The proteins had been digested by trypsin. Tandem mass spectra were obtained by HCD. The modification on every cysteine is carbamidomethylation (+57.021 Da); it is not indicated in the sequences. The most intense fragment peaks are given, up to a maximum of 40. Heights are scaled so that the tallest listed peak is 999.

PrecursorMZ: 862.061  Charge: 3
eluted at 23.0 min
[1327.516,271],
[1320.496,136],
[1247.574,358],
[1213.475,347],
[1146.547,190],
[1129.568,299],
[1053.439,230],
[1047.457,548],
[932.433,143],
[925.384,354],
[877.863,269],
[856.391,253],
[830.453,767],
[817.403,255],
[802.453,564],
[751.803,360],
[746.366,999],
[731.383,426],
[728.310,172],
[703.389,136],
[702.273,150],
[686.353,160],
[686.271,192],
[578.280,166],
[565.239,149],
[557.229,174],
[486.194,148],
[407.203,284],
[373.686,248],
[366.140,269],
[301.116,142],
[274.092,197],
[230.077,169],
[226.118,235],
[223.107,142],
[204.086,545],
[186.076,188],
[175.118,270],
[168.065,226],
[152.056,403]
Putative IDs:
#1 SYRPGAVVPSDKNCQSCLCTER (90%)
Modifications: only the fixed ones
Elemental formula: C104H170N34O37S3
Calculated mass: 2583.1628 Da
Backbone bonds with an ion: 10 of 21
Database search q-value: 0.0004
Observed mass: 2583.161 Da
Fragment matches: 175.118: y1, 565.239: y4, 925.384: y7, 1053.439: y8, 1213.475: y9, 1327.516: y10, 728.310: y11++, 877.863: y14++, 407.203: b3, 731.383: b7, 830.453: b8, 1129.568: b11, 686.353: b13++, 223.107: a2, 703.389: a7, 802.453: a8, 856.391: prec-NH3+++, 226.118: internal PGA